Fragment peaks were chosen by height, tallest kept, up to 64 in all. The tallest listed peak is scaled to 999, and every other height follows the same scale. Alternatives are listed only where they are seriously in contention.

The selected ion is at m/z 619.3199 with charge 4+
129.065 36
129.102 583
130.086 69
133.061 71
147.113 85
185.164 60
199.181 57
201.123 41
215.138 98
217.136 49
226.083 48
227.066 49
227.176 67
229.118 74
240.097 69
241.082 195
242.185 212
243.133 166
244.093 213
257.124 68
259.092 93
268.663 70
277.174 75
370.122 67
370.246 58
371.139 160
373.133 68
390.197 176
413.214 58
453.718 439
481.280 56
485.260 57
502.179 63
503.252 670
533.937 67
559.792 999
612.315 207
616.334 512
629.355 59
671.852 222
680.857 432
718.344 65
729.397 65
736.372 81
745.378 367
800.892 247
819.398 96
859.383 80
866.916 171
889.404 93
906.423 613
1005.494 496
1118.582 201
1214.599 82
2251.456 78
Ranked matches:
* LKQQMLDQEELLVSTRGDNEK [99%]
Theoretical neutral mass: 2473.2483 Da; From protein: Kinesin heavy chain isoform 5A (KIF5A, Q12840); Protein positions: 445-465; Stretches of unproven order: L1-K2, Q4-M5, D7-Q8, R16-D18, N19-E20
Fragment matches:
y1: 147.113
y3: 390.197
y6: 718.344
y7: 819.398
y8: 906.423
y8++: 453.718
y9: 1005.494
y9++: 503.252
y10: 1118.582
y10++: 559.792
y11++: 616.334
y12++: 680.857
y13++: 745.378
y15++: 866.916
b2: 242.185
b3: 370.246
b5: 629.355
y1-H2O: 129.102
y1-NH3: 130.086
y8-NH3: 889.404
y12-H2O++: 671.852
y13-H2O++: 736.372
y14-NH3++: 800.892
b4-NH3: 481.280
b5-NH3: 612.315
internal-LL-CO: 199.181
internal-LD-CO: 201.123
internal-EL-CO: 215.138
internal-LL: 227.176
internal-LD: 229.118
internal-EE-H2O: 241.082
internal-EL: 243.133
internal-DQ: 244.093
internal-QQ: 257.124
internal-EE: 259.092
internal-DQE: 373.133
internal-EELL: 485.260
internal-DQEE: 502.179

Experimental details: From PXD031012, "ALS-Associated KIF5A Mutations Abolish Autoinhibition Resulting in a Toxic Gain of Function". Taxon: Homo sapiens. Sample details: strain: SK-N-AS; material: cell lysate; treatment: anti-V5 immunoprecipitation; time: 24 h after transfection; extract: V5 immunoprecipitate eluate; method: nanoLC C18, positive mode, DDA, Q Exactive. Enzyme used for proteolysis: trypsin.